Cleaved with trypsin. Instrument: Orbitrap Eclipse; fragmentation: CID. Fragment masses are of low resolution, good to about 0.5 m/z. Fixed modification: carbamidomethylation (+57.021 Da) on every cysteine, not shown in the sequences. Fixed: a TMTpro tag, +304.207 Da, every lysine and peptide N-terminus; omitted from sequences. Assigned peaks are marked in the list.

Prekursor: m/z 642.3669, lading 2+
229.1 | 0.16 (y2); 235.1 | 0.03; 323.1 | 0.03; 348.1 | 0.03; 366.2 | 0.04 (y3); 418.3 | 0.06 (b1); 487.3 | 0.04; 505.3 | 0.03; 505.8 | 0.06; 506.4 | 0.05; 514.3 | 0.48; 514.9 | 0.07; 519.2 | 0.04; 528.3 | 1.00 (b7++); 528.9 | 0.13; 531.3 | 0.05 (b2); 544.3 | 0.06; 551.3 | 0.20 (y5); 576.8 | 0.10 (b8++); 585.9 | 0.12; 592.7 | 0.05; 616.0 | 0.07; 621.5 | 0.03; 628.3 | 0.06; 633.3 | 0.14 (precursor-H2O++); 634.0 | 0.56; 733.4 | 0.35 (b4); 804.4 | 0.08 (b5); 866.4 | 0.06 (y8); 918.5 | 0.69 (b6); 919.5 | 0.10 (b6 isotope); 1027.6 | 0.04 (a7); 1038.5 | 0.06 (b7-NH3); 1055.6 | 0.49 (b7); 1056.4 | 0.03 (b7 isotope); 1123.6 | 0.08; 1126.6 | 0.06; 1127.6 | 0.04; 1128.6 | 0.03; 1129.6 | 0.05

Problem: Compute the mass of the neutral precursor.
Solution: A neutral mass of 1282.719 Da follows from (m/z − 1.00728) × 2.

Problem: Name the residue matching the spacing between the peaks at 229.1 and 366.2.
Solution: Observed 137.1, residue mass 137.1, matched to histidine (H).

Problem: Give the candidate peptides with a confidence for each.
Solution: ILSDANHPL (prob. 99%)

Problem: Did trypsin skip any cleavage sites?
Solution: Missed sites: 0.

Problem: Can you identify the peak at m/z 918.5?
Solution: m/z: 918.5 | Ion: b6 | Description: the first 6 residues (ILSDAN), charge 1+

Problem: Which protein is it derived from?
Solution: Succinate--CoA ligase [ADP-forming] subunit beta (sucC, A0A291QEH8), residues 363 to 371.